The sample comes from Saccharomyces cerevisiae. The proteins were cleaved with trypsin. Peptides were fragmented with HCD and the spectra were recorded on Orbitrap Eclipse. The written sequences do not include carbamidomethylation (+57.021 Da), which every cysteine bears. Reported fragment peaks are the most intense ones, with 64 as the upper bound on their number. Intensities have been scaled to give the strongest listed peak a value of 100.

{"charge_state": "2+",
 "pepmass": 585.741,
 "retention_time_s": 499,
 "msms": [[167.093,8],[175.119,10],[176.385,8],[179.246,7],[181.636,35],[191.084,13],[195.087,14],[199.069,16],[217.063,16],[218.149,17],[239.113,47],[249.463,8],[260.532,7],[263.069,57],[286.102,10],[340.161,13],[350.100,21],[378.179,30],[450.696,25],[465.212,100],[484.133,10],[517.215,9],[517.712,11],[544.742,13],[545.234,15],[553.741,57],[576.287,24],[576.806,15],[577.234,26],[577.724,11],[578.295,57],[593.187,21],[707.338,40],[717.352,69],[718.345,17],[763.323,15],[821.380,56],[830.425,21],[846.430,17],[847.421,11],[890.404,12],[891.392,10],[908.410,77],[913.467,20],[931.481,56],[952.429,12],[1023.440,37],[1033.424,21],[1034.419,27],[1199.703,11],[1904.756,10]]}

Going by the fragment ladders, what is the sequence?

The uncharged mass of the precursor at m/z 585.741 (2+) is 1169.467 Da.

Series: y; read from: C-terminus; start: water plus a proton (19.018):
y2 218.149: +199.131 = maybe A + K; order not shown
y3 378.179: +160.030 = C(+57.02)
y4 465.212: +87.033 = S
y5 578.295: +113.083 = L/I
y6 707.338: +129.043 = E
y7 821.380: +114.042 = N
y8 908.410: +87.030 = S
y9 1023.440: +115.030 = D
MH+ - last y ion: 147.03 = M(+15.99)

b ions, from the N-terminus, starting at a proton (1.007):
b2 263.069: +262.062 = maybe D + M(+15.99), or M + M; order not shown
b3 350.100: +87.031 = S
b5 593.187: +243.087 = maybe D + Q, or E + N, or G + W; order not shown

Combined: M[Oxidation]DSNELSC(199.131 Da). These steps give only the mass of each gap. Leu and Ile weigh the same, so both are written L.

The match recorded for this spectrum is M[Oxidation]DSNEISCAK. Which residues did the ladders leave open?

199.131: AK, 199.132 by calculation
The peptide's calculated mass is 1169.469 Da.

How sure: 99%
Explained peaks: {"b2-CH4SO+": 199.069, "y2+": 218.149, "b2+": 263.069, "b3-CH4SO+": 286.102, "b3+": 350.100, "y3+": 378.179, "y4+": 465.212, "precursor-CH4SO++": 553.741, "y5+": 578.295, "b5+": 593.187, "y6+": 707.338, "y7+": 821.380, "y8-H2O+": 890.404, "y8-NH3+": 891.392, "y8+": 908.410, "y9+": 1023.440}